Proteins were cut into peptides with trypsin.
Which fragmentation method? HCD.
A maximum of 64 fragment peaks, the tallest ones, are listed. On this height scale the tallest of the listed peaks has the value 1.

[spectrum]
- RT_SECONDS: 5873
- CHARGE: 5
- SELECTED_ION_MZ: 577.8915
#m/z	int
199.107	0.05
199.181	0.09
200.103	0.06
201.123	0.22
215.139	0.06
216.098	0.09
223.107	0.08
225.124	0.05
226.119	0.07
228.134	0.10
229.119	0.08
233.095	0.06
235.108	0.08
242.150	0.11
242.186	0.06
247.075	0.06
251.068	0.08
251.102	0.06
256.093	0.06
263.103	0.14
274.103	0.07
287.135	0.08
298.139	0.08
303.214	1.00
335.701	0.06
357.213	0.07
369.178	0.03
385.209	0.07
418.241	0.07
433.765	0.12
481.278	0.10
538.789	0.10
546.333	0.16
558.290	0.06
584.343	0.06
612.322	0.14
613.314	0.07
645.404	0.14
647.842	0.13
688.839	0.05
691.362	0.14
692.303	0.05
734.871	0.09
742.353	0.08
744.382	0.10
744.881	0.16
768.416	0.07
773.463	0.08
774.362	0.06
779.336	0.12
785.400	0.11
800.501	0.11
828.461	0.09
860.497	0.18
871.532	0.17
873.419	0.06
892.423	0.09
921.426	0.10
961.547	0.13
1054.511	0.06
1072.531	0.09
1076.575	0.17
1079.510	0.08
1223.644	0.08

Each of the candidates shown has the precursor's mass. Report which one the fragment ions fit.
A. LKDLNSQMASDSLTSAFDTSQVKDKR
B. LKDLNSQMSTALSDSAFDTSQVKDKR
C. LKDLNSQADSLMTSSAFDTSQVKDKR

Candidate C, LKDLNSQADSLMTSSAFDTSQVKDKR. The number of matched b and y ions is 17 for A, 17 for B and 20 for C.

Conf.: 0.99
Annotated peaks: int QA at 200.103 | int SL at 201.123 | int SQ at 216.098 | int LN at 228.134 | int DL at 229.119 | int MT at 233.095 | int FD-CO at 235.108 | b(2) at 242.186 | int ADS-H2O at 256.093 | int FD at 263.103 | int ADS at 274.103 | int SQA at 287.135 | y(2) at 303.214 | b(3) at 357.213 | y(3) at 418.241 | y(8)^2+ at 481.278 | y(9)^2+ at 538.789 | y(4) at 546.333 | b(5) at 584.343 | y(10)^2+ at 612.322 | y(5) at 645.404 | y(11)^2+ at 647.842 | y(12)^2+ at 691.362 | y(13)^2+ at 734.871 | y(6) at 773.463 | y(14)^2+ at 785.400 | y(7) at 860.497 | y(8) at 961.547 | b(10)-H2O at 1054.511 | b(10) at 1072.531 | y(9) at 1076.575 | y(10) at 1223.644